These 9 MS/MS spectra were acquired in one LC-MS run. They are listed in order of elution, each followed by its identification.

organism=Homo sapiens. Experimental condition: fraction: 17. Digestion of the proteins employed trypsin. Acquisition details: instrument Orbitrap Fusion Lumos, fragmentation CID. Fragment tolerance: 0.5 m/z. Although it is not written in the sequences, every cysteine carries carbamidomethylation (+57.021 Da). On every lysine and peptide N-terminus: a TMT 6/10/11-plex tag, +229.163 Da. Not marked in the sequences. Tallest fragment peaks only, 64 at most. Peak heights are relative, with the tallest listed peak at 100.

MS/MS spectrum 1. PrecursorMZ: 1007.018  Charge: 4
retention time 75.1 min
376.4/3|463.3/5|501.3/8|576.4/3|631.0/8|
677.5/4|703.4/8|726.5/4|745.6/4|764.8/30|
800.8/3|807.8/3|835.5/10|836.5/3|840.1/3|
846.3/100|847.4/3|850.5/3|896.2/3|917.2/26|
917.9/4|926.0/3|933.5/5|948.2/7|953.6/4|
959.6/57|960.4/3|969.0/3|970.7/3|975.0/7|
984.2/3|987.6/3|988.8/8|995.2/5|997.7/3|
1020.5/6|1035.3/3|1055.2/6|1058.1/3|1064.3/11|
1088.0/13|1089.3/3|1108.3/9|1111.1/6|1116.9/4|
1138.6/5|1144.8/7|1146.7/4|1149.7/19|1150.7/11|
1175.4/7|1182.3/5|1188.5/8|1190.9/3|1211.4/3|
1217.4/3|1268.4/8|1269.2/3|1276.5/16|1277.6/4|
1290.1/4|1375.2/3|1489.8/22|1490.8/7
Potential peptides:
1. VGDSDGSSNLDGKKEDEDPQDGGSLASTLSK 0.99
Molecular formula: C156[13C]16H282N40[15N]4O65
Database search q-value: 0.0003
Taxon: Homo sapiens
Precursor neutral mass: 4024.043 Da
Labelled peaks:
376.4/3 [y1]|463.3/5 [y2]|501.3/8 [b3]|576.4/3 [y3]|631.0/8 [?]|
677.5/4 [y4]|703.4/8 [b5]|726.5/4 [?]|745.6/4 [?]|764.8/30 [b16^3+]|
800.8/3 [?]|807.8/3 [?]|835.5/10 [y6]|836.5/3 [y6 iso1]|840.1/3 [?]|
846.3/100 [b18^3+ or b13^2+]|847.4/3 [?]|850.5/3 [?]|896.2/3 [?]|917.2/26 [y20^3+]|
917.9/4 [?]|926.0/3 [?]|933.5/5 [?]|948.2/7 [?]|953.6/4 [?]|
959.6/57 [b21^3+]|960.4/3 [?]|969.0/3 [?]|970.7/3 [?]|975.0/7 [?]|
984.2/3 [?]|987.6/3 [?]|988.8/8 [?]|995.2/5 [?]|997.7/3 [?]|
1020.5/6 [?]|1035.3/3 [?]|1055.2/6 [?]|1058.1/3 [?]|1064.3/11 [b25^3+]|
1088.0/13 [b26^3+]|1089.3/3 [?]|1108.3/9 [y26^3+]|1111.1/6 [?]|1116.9/4 [?]|
1138.6/5 [?]|1144.8/7 [?]|1146.7/4 [?]|1149.7/19 [y10]|1150.7/11 [y10 iso1]|
1175.4/7 [?]|1182.3/5 [?]|1188.5/8 [b29^3+]|1190.9/3 [?]|1211.4/3 [?]|
1217.4/3 [?]|1268.4/8 [?]|1269.2/3 [?]|1276.5/16 [b11]|1277.6/4 [b11 iso1]|
1290.1/4 [?]|1375.2/3 [y20^2+]|1489.8/22 [y13]|1490.8/7 [y13 iso1]

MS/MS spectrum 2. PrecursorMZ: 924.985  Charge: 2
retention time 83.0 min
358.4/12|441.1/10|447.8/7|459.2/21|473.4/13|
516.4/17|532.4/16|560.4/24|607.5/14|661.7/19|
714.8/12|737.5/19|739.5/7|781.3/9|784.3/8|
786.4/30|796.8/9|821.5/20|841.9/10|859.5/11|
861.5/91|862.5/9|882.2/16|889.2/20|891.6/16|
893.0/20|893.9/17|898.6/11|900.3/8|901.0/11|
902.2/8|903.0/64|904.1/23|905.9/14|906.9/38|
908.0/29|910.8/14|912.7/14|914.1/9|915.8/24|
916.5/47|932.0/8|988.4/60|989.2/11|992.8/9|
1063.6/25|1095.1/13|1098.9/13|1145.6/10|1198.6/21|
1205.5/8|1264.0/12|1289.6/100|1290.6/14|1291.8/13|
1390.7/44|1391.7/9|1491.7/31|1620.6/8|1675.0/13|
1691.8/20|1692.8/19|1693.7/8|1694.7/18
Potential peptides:
1. QTTPESDFNLQALR 0.99
Molecular formula: C77[13C]4H130N21[15N]O27
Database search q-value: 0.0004
Taxon: Homo sapiens
Precursor neutral mass: 1847.955 Da
Labelled peaks:
358.4/12 [?]|441.1/10 [?]|447.8/7 [?]|459.2/21 [b2]|473.4/13 [?]|
516.4/17 [?]|532.4/16 [a3 or y9^2+]|560.4/24 [b3]|607.5/14 [?]|661.7/19 [?]|
714.8/12 [?]|737.5/19 [?]|739.5/7 [?]|781.3/9 [?]|784.3/8 [?]|
786.4/30 [b5]|796.8/9 [?]|821.5/20 [?]|841.9/10 [?]|859.5/11 [?]|
861.5/91 [y7]|862.5/9 [y7 iso1]|882.2/16 [?]|889.2/20 [?]|891.6/16 [?]|
893.0/20 [?]|893.9/17 [?]|898.6/11 [?]|900.3/8 [?]|901.0/11 [?]|
902.2/8 [?]|903.0/64 [?]|904.1/23 [?]|905.9/14 [?]|906.9/38 [?]|
908.0/29 [?]|910.8/14 [?]|912.7/14 [?]|914.1/9 [?]|915.8/24 [precursor-18^2+]|
916.5/47 [?]|932.0/8 [?]|988.4/60 [b7]|989.2/11 [b7 iso1]|992.8/9 [?]|
1063.6/25 [y9]|1095.1/13 [?]|1098.9/13 [?]|1145.6/10 [?]|1198.6/21 [?]|
1205.5/8 [?]|1264.0/12 [?]|1289.6/100 [y11]|1290.6/14 [y11 iso1]|1291.8/13 [?]|
1390.7/44 [y12]|1391.7/9 [y12 iso1]|1491.7/31 [y13]|1620.6/8 [?]|1675.0/13 [b13]|
1691.8/20 [?]|1692.8/19 [?]|1693.7/8 [?]|1694.7/18 [?]

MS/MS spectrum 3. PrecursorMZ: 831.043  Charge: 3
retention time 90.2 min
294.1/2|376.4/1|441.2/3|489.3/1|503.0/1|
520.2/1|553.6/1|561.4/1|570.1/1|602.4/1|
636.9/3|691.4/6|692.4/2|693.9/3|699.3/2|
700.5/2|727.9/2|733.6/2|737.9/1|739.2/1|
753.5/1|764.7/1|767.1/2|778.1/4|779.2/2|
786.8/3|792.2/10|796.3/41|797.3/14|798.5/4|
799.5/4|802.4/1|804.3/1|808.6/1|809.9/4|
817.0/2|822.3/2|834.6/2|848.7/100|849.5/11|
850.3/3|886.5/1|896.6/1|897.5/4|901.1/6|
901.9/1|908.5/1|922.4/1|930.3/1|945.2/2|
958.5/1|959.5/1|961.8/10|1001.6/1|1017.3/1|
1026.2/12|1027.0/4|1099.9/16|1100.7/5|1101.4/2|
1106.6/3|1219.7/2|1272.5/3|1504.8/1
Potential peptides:
1. QM[Oxidation]SVPGIFNPHEIPEEM[Oxidation]CD 0.99
Molecular formula: C103[13C]4H164N25[15N]O36S3
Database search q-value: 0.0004
Taxon: Homo sapiens
Precursor neutral mass: 2490.107 Da
Labelled peaks:
294.1/2 [y2]|376.4/1 [?]|441.2/3 [y3]|489.3/1 [?]|503.0/1 [?]|
520.2/1 [?]|553.6/1 [?]|561.4/1 [?]|570.1/1 [?]|602.4/1 [?]|
636.9/3 [y10^2+]|691.4/6 [b4]|692.4/2 [b4 iso1]|693.9/3 [y11^2+]|699.3/2 [?]|
700.5/2 [?]|727.9/2 [b11^2+]|733.6/2 [?]|737.9/1 [?]|739.2/1 [?]|
753.5/1 [?]|764.7/1 [?]|767.1/2 [?]|778.1/4 [?]|779.2/2 [?]|
786.8/3 [?]|792.2/10 [b12^2+]|796.3/41 [y6]|797.3/14 [y6 iso1]|798.5/4 [?]|
799.5/4 [?]|802.4/1 [?]|804.3/1 [?]|808.6/1 [?]|809.9/4 [?]|
817.0/2 [?]|822.3/2 [?]|834.6/2 [?]|848.7/100 [b13^2+]|849.5/11 [?]|
850.3/3 [?]|886.5/1 [?]|896.6/1 [?]|897.5/4 [?]|901.1/6 [y15^2+]|
901.9/1 [?]|908.5/1 [?]|922.4/1 [?]|930.3/1 [?]|945.2/2 [?]|
958.5/1 [?]|959.5/1 [?]|961.8/10 [b15^2+]|1001.6/1 [?]|1017.3/1 [?]|
1026.2/12 [b16^2+]|1027.0/4 [?]|1099.9/16 [b17^2+]|1100.7/5 [?]|1101.4/2 [?]|
1106.6/3 [?]|1219.7/2 [b9]|1272.5/3 [y10]|1504.8/1 [?]

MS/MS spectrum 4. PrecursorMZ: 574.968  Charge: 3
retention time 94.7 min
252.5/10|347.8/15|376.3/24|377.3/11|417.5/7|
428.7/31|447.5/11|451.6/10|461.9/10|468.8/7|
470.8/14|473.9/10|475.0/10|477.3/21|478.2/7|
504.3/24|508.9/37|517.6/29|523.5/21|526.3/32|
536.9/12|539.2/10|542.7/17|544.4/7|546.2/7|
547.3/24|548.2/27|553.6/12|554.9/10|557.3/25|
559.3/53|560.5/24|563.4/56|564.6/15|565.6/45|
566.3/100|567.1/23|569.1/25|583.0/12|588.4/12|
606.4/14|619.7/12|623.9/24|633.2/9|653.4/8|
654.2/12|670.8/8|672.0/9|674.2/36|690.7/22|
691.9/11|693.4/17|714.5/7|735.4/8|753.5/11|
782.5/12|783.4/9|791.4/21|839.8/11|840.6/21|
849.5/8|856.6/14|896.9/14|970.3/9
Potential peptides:
1. GYCFVNFETK 0.90
Molecular formula: C74[13C]8H121N15[15N]2O21S
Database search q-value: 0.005
Taxon: Homo sapiens
Precursor neutral mass: 1721.882 Da
Labelled peaks:
252.5/10 [?]|347.8/15 [?]|376.3/24 [y1]|377.3/11 [?]|417.5/7 [?]|
428.7/31 [b5^2+]|447.5/11 [?]|451.6/10 [?]|461.9/10 [?]|468.8/7 [?]|
470.8/14 [?]|473.9/10 [?]|475.0/10 [?]|477.3/21 [y2]|478.2/7 [y2 iso1]|
504.3/24 [?]|508.9/37 [?]|517.6/29 [?]|523.5/21 [?]|526.3/32 [?]|
536.9/12 [?]|539.2/10 [?]|542.7/17 [?]|544.4/7 [?]|546.2/7 [?]|
547.3/24 [?]|548.2/27 [?]|553.6/12 [?]|554.9/10 [?]|557.3/25 [y7^2+]|
559.3/53 [b7^2+]|560.5/24 [?]|563.4/56 [?]|564.6/15 [?]|565.6/45 [?]|
566.3/100 [?]|567.1/23 [?]|569.1/25 [precursor-18^3+]|583.0/12 [?]|588.4/12 [y3-18]|
606.4/14 [y3]|619.7/12 [?]|623.9/24 [b8^2+]|633.2/9 [?]|653.4/8 [?]|
654.2/12 [?]|670.8/8 [?]|672.0/9 [?]|674.2/36 [b9^2+]|690.7/22 [?]|
691.9/11 [?]|693.4/17 [?]|714.5/7 [?]|735.4/8 [y4-18]|753.5/11 [y4]|
782.5/12 [?]|783.4/9 [?]|791.4/21 [?]|839.8/11 [?]|840.6/21 [?]|
849.5/8 [y5-18]|856.6/14 [b5]|896.9/14 [?]|970.3/9 [b6]

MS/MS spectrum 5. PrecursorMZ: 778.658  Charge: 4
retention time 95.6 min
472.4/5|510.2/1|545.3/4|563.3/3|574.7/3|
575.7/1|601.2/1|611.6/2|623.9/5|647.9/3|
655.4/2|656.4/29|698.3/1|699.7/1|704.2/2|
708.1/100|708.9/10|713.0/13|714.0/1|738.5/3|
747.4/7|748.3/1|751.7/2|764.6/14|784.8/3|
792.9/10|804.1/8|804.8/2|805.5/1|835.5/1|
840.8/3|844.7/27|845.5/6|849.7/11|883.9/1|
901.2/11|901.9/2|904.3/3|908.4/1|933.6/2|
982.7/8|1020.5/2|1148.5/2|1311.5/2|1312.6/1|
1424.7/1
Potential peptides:
1. TTLSNGGCQYLCLPAPQINPHSPK 0.90
Molecular formula: C130[13C]8H221N35[15N]2O40S2
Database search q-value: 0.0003
Taxon: Homo sapiens
Precursor neutral mass: 3110.603 Da
Labelled peaks:
472.4/5 [?]|510.2/1 [?]|545.3/4 [b3]|563.3/3 [y13^3+]|574.7/3 [?]|
575.7/1 [?]|601.2/1 [?]|611.6/2 [?]|623.9/5 [y9^2+]|647.9/3 [?]|
655.4/2 [y15^3+]|656.4/29 [b10^2+]|698.3/1 [?]|699.7/1 [?]|704.2/2 [?]|
708.1/100 [y11^2+]|708.9/10 [?]|713.0/13 [b11^2+]|714.0/1 [?]|738.5/3 [?]|
747.4/7 [?]|748.3/1 [?]|751.7/2 [?]|764.6/14 [y12^2+]|784.8/3 [?]|
792.9/10 [b12^2+]|804.1/8 [?]|804.8/2 [?]|805.5/1 [?]|835.5/1 [?]|
840.8/3 [?]|844.7/27 [y13^2+]|845.5/6 [?]|849.7/11 [b13^2+]|883.9/1 [?]|
901.2/11 [y14^2+]|901.9/2 [?]|904.3/3 [?]|908.4/1 [?]|933.6/2 [?]|
982.7/8 [y15^2+]|1020.5/2 [?]|1148.5/2 [b9]|1311.5/2 [?]|1312.6/1 [?]|
1424.7/1 [?]

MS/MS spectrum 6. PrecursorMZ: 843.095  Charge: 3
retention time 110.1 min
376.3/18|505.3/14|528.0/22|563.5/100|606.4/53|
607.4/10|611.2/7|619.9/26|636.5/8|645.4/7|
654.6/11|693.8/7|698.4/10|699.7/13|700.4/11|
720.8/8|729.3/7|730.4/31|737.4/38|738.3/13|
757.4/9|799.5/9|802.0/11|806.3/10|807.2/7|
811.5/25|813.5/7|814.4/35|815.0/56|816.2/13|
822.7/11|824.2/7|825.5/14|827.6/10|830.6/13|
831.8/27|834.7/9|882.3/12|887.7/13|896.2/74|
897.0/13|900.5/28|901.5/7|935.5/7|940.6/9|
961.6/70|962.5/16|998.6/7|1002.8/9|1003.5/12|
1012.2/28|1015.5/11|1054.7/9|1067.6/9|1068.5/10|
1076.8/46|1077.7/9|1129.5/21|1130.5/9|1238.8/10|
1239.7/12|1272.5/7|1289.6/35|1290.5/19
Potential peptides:
1. FHLALENAICNDYMTEK 0.99
Molecular formula: C106[13C]8H177N25[15N]2O33S2
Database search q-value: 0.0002
Taxon: Homo sapiens
Precursor neutral mass: 2526.263 Da
Labelled peaks:
376.3/18 [y1]|505.3/14 [y2]|528.0/22 [b7^2+]|563.5/100 [b8^2+]|606.4/53 [y3]|
607.4/10 [y3 iso1]|611.2/7 [?]|619.9/26 [b9^2+]|636.5/8 [?]|645.4/7 [y8^2+]|
654.6/11 [?]|693.8/7 [?]|698.4/10 [b4]|699.7/13 [?]|700.4/11 [b10^2+]|
720.8/8 [?]|729.3/7 [?]|730.4/31 [?]|737.4/38 [y4]|738.3/13 [y4 iso1]|
757.4/9 [?]|799.5/9 [?]|802.0/11 [?]|806.3/10 [?]|807.2/7 [?]|
811.5/25 [b5]|813.5/7 [?]|814.4/35 [b12^2+]|815.0/56 [?]|816.2/13 [?]|
822.7/11 [?]|824.2/7 [?]|825.5/14 [?]|827.6/10 [?]|830.6/13 [?]|
831.8/27 [?]|834.7/9 [?]|882.3/12 [?]|887.7/13 [?]|896.2/74 [b13^2+]|
897.0/13 [?]|900.5/28 [y5]|901.5/7 [y5 iso1]|935.5/7 [?]|940.6/9 [b6]|
961.6/70 [b14^2+]|962.5/16 [?]|998.6/7 [?]|1002.8/9 [?]|1003.5/12 [?]|
1012.2/28 [b15^2+]|1015.5/11 [y6]|1054.7/9 [b7]|1067.6/9 [?]|1068.5/10 [?]|
1076.8/46 [b16^2+]|1077.7/9 [?]|1129.5/21 [y7]|1130.5/9 [y7 iso1]|1238.8/10 [b9]|
1239.7/12 [?]|1272.5/7 [y8-17]|1289.6/35 [y8]|1290.5/19 [y8 iso1]

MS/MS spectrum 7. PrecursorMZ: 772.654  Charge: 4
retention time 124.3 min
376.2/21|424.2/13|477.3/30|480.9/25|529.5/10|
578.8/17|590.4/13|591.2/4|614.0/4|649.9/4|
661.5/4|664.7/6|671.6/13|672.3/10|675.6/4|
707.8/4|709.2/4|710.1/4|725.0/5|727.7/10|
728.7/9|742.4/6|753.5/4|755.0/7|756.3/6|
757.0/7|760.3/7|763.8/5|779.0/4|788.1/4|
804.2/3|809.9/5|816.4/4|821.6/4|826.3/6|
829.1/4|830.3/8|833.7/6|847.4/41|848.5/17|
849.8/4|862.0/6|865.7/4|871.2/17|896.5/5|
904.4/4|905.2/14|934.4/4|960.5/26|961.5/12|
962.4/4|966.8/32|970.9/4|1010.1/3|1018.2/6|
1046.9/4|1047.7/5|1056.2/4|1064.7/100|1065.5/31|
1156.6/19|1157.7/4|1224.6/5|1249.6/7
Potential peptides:
1. TGDESGALPVPQESIMENVDQAITK 0.90
Molecular formula: C126[13C]8H221N31[15N]2O47S
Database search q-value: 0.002
Taxon: Homo sapiens
Precursor neutral mass: 3086.587 Da
Labelled peaks:
376.2/21 [y1]|424.2/13 [b7^2+]|477.3/30 [y2]|480.9/25 [b8^2+]|529.5/10 [b9^2+]|
578.8/17 [b10^2+]|590.4/13 [y3]|591.2/4 [y3 iso1]|614.0/4 [?]|649.9/4 [?]|
661.5/4 [y4]|664.7/6 [?]|671.6/13 [?]|672.3/10 [?]|675.6/4 [?]|
707.8/4 [?]|709.2/4 [?]|710.1/4 [?]|725.0/5 [?]|727.7/10 [?]|
728.7/9 [?]|742.4/6 [?]|753.5/4 [?]|755.0/7 [?]|756.3/6 [?]|
757.0/7 [?]|760.3/7 [?]|763.8/5 [?]|779.0/4 [?]|788.1/4 [?]|
804.2/3 [?]|809.9/5 [?]|816.4/4 [?]|821.6/4 [?]|826.3/6 [?]|
829.1/4 [?]|830.3/8 [?]|833.7/6 [?]|847.4/41 [b7]|848.5/17 [b7 iso1]|
849.8/4 [?]|862.0/6 [?]|865.7/4 [?]|871.2/17 [?]|896.5/5 [?]|
904.4/4 [?]|905.2/14 [?]|934.4/4 [?]|960.5/26 [b8]|961.5/12 [b8 iso1]|
962.4/4 [?]|966.8/32 [y15^2+]|970.9/4 [?]|1010.1/3 [?]|1018.2/6 [?]|
1046.9/4 [?]|1047.7/5 [?]|1056.2/4 [?]|1064.7/100 [y17^2+]|1065.5/31 [?]|
1156.6/19 [b10 or y19^2+]|1157.7/4 [?]|1224.6/5 [?]|1249.6/7 [b22^2+]

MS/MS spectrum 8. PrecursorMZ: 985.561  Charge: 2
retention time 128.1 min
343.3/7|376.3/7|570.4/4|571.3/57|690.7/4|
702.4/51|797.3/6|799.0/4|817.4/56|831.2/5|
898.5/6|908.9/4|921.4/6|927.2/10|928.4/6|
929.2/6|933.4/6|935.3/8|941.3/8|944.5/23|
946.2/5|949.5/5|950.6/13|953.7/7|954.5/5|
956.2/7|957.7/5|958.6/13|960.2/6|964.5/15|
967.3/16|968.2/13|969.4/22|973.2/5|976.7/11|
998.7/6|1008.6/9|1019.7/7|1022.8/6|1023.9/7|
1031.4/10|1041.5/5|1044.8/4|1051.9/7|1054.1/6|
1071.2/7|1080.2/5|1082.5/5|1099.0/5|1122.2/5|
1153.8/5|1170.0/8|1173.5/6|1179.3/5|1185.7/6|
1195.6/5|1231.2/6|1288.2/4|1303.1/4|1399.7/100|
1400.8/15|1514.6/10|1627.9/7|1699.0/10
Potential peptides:
1. ILDPTASVPSVFIEPR 0.90
Molecular formula: C88[13C]4H149N20[15N]O26
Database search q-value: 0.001
Taxon: Homo sapiens
Precursor neutral mass: 1969.107 Da
Labelled peaks:
343.3/7 [b1]|376.3/7 [?]|570.4/4 [?]|571.3/57 [b3]|690.7/4 [?]|
702.4/51 [?]|797.3/6 [?]|799.0/4 [?]|817.4/56 [?]|831.2/5 [?]|
898.5/6 [?]|908.9/4 [?]|921.4/6 [?]|927.2/10 [?]|928.4/6 [?]|
929.2/6 [?]|933.4/6 [?]|935.3/8 [?]|941.3/8 [?]|944.5/23 [y8]|
946.2/5 [?]|949.5/5 [?]|950.6/13 [?]|953.7/7 [?]|954.5/5 [?]|
956.2/7 [?]|957.7/5 [?]|958.6/13 [?]|960.2/6 [?]|964.5/15 [?]|
967.3/16 [?]|968.2/13 [?]|969.4/22 [?]|973.2/5 [?]|976.7/11 [precursor-18^2+]|
998.7/6 [a8]|1008.6/9 [b8-18]|1019.7/7 [?]|1022.8/6 [?]|1023.9/7 [?]|
1031.4/10 [?]|1041.5/5 [?]|1044.8/4 [?]|1051.9/7 [?]|1054.1/6 [?]|
1071.2/7 [?]|1080.2/5 [?]|1082.5/5 [?]|1099.0/5 [?]|1122.2/5 [?]|
1153.8/5 [?]|1170.0/8 [?]|1173.5/6 [?]|1179.3/5 [?]|1185.7/6 [?]|
1195.6/5 [?]|1231.2/6 [?]|1288.2/4 [?]|1303.1/4 [?]|1399.7/100 [y13]|
1400.8/15 [y13 iso1]|1514.6/10 [y14]|1627.9/7 [y15]|1699.0/10 [b14]

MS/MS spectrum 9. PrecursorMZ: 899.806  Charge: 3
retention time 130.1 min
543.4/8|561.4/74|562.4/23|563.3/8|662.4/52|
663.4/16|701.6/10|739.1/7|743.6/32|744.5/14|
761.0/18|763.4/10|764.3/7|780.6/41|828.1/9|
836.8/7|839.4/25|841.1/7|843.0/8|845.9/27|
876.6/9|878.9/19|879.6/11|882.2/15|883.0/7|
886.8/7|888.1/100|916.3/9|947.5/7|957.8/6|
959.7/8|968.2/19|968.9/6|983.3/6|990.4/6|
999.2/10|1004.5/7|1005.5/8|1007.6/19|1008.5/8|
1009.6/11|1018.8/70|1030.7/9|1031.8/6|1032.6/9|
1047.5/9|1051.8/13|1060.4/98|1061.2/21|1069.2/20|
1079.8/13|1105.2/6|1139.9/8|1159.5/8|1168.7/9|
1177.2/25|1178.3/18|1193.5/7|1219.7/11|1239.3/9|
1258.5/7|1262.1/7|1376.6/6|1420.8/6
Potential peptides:
1. LSISLPSYESLTGLDETTPTSTR 0.90
Molecular formula: C114[13C]4H194N27[15N]O43
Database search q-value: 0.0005
Taxon: Homo sapiens
Precursor neutral mass: 2696.396 Da
Labelled peaks:
543.4/8 [b3]|561.4/74 [y5]|562.4/23 [y5 iso1]|563.3/8 [?]|662.4/52 [y6]|
663.4/16 [y6 iso1]|701.6/10 [b11-18^2+]|739.1/7 [?]|743.6/32 [b5]|744.5/14 [b5 iso1]|
761.0/18 [b12^2+]|763.4/10 [y7]|764.3/7 [?]|780.6/41 [b13-18^2+]|828.1/9 [?]|
836.8/7 [?]|839.4/25 [?]|841.1/7 [?]|843.0/8 [?]|845.9/27 [b14^2+]|
876.6/9 [?]|878.9/19 [?]|879.6/11 [?]|882.2/15 [?]|883.0/7 [?]|
886.8/7 [?]|888.1/100 [?]|916.3/9 [?]|947.5/7 [?]|957.8/6 [?]|
959.7/8 [?]|968.2/19 [b16^2+]|968.9/6 [?]|983.3/6 [?]|990.4/6 [?]|
999.2/10 [?]|1004.5/7 [?]|1005.5/8 [?]|1007.6/19 [y9]|1008.5/8 [y9 iso1]|
1009.6/11 [b17-18^2+]|1018.8/70 [b17^2+]|1030.7/9 [?]|1031.8/6 [?]|1032.6/9 [?]|
1047.5/9 [?]|1051.8/13 [?]|1060.4/98 [b18-18^2+]|1061.2/21 [?]|1069.2/20 [b18^2+ or y20-18^2+]|
1079.8/13 [?]|1105.2/6 [?]|1139.9/8 [?]|1159.5/8 [?]|1168.7/9 [?]|
1177.2/25 [?]|1178.3/18 [?]|1193.5/7 [?]|1219.7/11 [b9]|1239.3/9 [?]|
1258.5/7 [?]|1262.1/7 [b22^2+]|1376.6/6 [?]|1420.8/6 [?]